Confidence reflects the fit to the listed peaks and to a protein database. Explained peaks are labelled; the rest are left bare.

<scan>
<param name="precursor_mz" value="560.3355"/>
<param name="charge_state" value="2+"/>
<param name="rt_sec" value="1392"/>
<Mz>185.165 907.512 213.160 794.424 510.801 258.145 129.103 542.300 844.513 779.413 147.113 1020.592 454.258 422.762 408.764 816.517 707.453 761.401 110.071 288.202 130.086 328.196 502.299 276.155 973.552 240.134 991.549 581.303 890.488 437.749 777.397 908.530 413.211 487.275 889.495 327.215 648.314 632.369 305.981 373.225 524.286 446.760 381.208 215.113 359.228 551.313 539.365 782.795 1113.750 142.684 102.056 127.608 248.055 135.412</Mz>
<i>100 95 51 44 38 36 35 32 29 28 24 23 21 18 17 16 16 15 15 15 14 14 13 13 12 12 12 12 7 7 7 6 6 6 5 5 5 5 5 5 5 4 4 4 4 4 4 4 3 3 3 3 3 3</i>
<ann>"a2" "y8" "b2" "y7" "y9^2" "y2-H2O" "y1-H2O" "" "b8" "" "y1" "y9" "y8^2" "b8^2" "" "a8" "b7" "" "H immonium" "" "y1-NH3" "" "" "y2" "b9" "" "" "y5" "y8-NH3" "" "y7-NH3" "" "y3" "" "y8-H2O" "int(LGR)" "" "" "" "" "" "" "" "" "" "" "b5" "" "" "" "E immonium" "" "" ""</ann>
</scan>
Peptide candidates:
* VLLGRPAHEK, 99%
Calculated mass: 1118.6560 Da
Share of listed intensity explained: 73%
Backbone bonds with an ion: 7 of 9
Source protein: Iodotyrosine deiodinase 1 (IYD, Q6PHW0)
Protein's organism: Homo sapiens
Measured neutral mass: 1118.656 Da

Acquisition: The sample material stems from Homo sapiens. Conditions of this sample: run type: fraction series; material: kidney cortex biopsy, pooled; fraction: gel slice 17. Proteolysis was carried out with trypsin. What were the spectra measured on? Q Exactive HF.